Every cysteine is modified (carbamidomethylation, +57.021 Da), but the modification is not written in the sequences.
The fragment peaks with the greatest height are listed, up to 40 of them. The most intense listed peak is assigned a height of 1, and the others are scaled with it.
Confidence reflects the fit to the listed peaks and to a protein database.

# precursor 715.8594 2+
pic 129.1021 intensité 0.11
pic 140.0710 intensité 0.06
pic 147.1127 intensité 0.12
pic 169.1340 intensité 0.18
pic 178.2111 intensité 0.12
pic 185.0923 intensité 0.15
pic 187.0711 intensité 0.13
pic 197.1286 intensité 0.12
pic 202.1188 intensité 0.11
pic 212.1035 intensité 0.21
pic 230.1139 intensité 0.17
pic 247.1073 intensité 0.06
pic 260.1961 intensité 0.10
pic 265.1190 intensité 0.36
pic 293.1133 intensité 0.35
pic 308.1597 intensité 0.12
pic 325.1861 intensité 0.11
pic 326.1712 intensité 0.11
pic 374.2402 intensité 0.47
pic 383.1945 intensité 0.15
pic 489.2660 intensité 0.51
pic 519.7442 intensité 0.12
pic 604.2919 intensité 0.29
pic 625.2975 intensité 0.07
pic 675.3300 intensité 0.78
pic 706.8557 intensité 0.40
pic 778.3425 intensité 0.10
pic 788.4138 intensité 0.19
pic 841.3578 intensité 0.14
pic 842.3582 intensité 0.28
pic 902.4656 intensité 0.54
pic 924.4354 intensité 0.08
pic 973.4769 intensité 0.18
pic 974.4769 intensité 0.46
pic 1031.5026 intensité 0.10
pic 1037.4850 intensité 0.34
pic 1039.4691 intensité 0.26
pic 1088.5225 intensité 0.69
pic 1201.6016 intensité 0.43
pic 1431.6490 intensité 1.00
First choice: QTLGENIADN(+0.98)GGLK
Match probability: 0.99
Alternative assignments: none
Elemental formula: C59H99N17O24 | Mass error: -0.4 ppm | Explained intensity: 60% | Measured neutral mass: 1429.704 Da
Identified fragments: y_1 (147.1127) | y_2 (260.1961) | y_4 (374.2402) | y_5 (489.2660) | y_6 (604.2919) | y_7 (675.3300) | y_8 (788.4138) | y_9 (902.4656) | y_10 (1031.5026) | y_11 (1088.5225) | y_12 (1201.6016) | b_2 (230.1139) | y_1-H2O (129.1021) | b_2-H2O (212.1035) | b_3-H2O (325.1861) | b_3-NH3 (326.1712) | b_4-NH3 (383.1945) | b_6-H2O (625.2975) | b_9-H2O (924.4354) | b_10-H2O (1039.4691) | a_2 (202.1188) | parent-H2O++ (706.8557) | internal GE (187.0711)

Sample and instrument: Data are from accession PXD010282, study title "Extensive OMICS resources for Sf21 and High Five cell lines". Species listed for the study: Spodoptera frugiperda and Trichoplusia ni. The sample: strain: High Five; material: cells; extract: tryptic peptides, high pH reversed-phase prefractionated; method: MaxQuant Andromeda peak list, HCD FTMS. Proteolysis: trypsin. Fragments with a clear isotope pattern were recalculated as singly charged ions.